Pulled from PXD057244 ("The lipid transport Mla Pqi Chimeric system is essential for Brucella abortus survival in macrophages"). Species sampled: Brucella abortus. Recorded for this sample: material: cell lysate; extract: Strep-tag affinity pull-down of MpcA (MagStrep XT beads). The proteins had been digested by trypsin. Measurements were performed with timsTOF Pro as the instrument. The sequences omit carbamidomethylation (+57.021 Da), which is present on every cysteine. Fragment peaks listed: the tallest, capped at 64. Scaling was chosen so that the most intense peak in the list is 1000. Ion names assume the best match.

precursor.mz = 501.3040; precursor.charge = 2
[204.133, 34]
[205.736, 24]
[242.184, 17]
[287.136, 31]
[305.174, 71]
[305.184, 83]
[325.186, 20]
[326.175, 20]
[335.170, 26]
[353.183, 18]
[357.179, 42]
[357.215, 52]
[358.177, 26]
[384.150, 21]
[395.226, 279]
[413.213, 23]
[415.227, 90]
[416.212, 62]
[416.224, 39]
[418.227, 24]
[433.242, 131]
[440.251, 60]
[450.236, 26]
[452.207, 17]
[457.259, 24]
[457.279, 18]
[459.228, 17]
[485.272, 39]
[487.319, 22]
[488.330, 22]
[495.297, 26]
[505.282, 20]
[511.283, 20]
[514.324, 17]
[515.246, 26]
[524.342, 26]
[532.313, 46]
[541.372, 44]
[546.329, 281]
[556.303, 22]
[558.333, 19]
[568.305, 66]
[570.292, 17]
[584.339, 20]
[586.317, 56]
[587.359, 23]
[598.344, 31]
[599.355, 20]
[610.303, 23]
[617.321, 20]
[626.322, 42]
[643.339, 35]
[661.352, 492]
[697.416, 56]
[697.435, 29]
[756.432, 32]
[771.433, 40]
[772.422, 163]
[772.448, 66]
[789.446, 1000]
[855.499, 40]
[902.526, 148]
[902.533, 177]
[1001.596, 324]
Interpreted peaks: y2 = 204.133, y3 = 305.184, y4 = 433.242, y5 = 546.329, y6 = 661.352, y7 = 789.446, y7^2 = 395.226, y8 = 902.533, b6 = 697.416, b8 = 855.499, y4-18 = 415.227, y4-17 = 416.212, y6-18 = 643.339, y7-18 = 771.433, y7-17 = 772.422, parent = 1001.596, int. QTG = 287.136, int. DIQ = 357.179, int. LKD = 357.215, int. KDIQ = 485.272
Top hit: VLKDIQTGK
Chance of being right: 0.99
Precursor mass error: +1.7 ppm
Bonds covered: 8 of 8
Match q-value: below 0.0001
Protein match: Ketol-acid reductoisomerase (NADP(+)) (ilvC, Q57CC7)
Precursor neutral mass: 1000.593 Da
Order not fixed by the main ion series: none